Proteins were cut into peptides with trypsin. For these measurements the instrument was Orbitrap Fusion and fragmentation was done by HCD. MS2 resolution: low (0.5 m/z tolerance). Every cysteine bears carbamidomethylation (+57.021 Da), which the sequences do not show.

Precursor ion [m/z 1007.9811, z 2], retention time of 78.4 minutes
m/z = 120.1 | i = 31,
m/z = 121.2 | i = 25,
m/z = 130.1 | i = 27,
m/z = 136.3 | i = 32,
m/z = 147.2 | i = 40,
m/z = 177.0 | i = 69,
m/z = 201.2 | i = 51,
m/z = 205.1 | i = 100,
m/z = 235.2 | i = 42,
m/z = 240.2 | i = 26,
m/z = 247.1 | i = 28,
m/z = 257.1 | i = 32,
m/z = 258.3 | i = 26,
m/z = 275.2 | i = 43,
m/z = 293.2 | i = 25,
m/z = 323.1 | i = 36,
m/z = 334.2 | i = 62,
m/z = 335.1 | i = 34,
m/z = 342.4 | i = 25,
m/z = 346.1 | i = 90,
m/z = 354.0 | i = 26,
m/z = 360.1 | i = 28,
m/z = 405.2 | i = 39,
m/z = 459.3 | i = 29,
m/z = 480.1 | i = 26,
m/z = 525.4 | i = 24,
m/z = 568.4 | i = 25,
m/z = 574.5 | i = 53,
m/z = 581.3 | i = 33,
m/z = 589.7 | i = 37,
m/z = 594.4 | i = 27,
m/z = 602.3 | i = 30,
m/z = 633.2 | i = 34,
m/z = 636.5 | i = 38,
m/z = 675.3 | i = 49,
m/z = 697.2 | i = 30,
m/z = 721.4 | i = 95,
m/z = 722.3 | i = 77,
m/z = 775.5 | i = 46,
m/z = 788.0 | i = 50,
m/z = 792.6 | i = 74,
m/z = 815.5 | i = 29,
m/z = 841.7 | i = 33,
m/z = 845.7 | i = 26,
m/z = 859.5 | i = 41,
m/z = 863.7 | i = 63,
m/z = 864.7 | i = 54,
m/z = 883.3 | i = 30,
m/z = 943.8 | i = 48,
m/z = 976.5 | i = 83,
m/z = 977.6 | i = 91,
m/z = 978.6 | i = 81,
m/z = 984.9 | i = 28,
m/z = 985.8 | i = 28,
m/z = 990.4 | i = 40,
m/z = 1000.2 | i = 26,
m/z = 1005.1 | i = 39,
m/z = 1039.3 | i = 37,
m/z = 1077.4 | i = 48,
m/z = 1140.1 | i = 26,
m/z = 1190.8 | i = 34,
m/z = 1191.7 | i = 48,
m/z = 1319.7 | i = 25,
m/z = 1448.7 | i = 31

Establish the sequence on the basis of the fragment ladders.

The neutral mass calculated from the precursor m/z 1007.9811 and charge 2+ is 2013.948 Da.

Reading the y ions from the C-terminus, with water plus a proton (19.018) as the start:
y1 147.2: +128.2 = K/Q
y2 275.2: +128.0 = K/Q
y3 346.1: +70.9 = A
y4 459.3: +113.2 = L/I
y5 574.5: +115.2 = D
y6 721.4: +146.9 = F
y7 792.6: +71.2 = A
y8 863.7: +71.1 = A
y9 977.6: +113.9 = N
y11 1190.8: +213.2 = a mass that would fit G + R, or N + V
Taking the last y ion from MH+ leaves 824.2 = residues not identified by this step

b series, read from the N-terminus, beginning at a proton (1.007):
b2 205.1: +204.1 = a mass that would fit F + G, or G + M(+15.99)
b3 334.2: +129.1 = E
b5 568.4: +234.2 = a mass that would fit A + Y, or F + S, or H + P, or M(+15.99) + S
b6 697.2: +128.8 = E

Given the precursor mass, the b ion at 697.2 and the y ion at 1190.8 break bonds that are 128.0 apart: K/Q

What the steps support is [gap 204.1]E[gap 234.2]E(K/Q)[gap 213.2]NAAFDLA(K/Q)(K/Q); they leave the rest open. Leu and Ile weigh the same, so both are written L.

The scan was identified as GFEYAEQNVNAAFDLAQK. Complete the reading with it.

204.1: GF, 204.090 by calculation
234.2: YA, 234.100 by calculation
213.2: NV, 213.111 by calculation
Calculated mass 2013.943 Da; observed 2013.948 Da.

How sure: 0.99
Explained peaks:
- imm. F, 120.1
- y1-NH3, 130.1
- imm. Y, 136.3
- y1, 147.2
- a2, 177.0
- b2, 205.1
- y2-H2O, 257.1
- y2, 275.2
- b3, 334.2
- y3, 346.1
- y4, 459.3
- b5, 568.4
- y5, 574.5
- b6, 697.2
- y6, 721.4
- y7, 792.6
- y15^2, 841.7
- y8, 863.7
- y9, 977.6
- y11, 1190.8